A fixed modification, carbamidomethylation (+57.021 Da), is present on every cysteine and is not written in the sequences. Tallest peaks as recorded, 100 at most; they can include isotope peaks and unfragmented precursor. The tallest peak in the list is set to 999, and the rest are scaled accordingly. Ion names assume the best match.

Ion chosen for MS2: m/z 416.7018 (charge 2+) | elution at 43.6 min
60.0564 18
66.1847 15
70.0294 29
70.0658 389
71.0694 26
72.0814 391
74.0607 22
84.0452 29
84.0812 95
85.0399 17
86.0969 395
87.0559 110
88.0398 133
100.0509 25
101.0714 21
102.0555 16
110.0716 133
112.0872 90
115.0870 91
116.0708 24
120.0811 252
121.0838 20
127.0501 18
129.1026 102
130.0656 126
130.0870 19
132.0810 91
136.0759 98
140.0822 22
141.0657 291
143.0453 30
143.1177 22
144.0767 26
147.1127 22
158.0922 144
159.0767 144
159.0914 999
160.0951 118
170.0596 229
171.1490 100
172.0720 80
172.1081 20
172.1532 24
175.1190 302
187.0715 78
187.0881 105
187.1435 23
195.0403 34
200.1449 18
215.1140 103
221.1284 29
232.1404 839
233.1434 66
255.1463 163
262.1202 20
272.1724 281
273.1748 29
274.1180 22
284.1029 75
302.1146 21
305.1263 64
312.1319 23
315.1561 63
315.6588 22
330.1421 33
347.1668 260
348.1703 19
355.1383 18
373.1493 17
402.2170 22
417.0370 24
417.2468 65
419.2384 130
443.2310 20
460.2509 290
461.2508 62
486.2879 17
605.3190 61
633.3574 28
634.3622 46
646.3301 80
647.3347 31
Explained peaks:
175.1190 → y1
232.1404 → y2
347.1668 → y3
460.2509 → y4
646.3301 → y5
187.0715 → b2
373.1493 → b3
158.0922 → y1-NH3
215.1140 → y2-NH3
330.1421 → y3-NH3
315.1561 → y5-NH3++
355.1383 → b3-H2O
159.0767 → a2
274.1180 → int DW-CO
302.1146 → int DW
86.0969 → imm. L/I
88.0398 → imm. D
112.0872 → imm. R-NH3
159.0914 → imm. W
160.0951 → imm. W isotope
233.1434 → y2 isotope
315.6588 → y5-NH3++ isotope
348.1703 → y3 isotope
461.2508 → y4 isotope
647.3347 → y5 isotope
Proposed peptide: ADWLDGR [near certain]
Molecular formula: C36H53N11O12
Mass error: +1.8 ppm
Backbone bonds with an ion: 5 of 6
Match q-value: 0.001
Observed mass: 831.389 Da

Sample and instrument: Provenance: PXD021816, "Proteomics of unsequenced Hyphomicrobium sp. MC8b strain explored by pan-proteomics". Biological source: Hyphomicrobium sp. MC8b. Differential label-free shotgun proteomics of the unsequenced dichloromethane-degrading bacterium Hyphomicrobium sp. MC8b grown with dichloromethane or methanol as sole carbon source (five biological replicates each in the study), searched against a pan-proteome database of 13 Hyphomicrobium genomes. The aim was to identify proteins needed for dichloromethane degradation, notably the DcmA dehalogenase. The sample: strain: MC8b; material: cells; medium: mineral minimal medium; time: exponential phase; genome: PRJEB40967. Proteins were cut into peptides with trypsin. Source instrument: Q Exactive HF.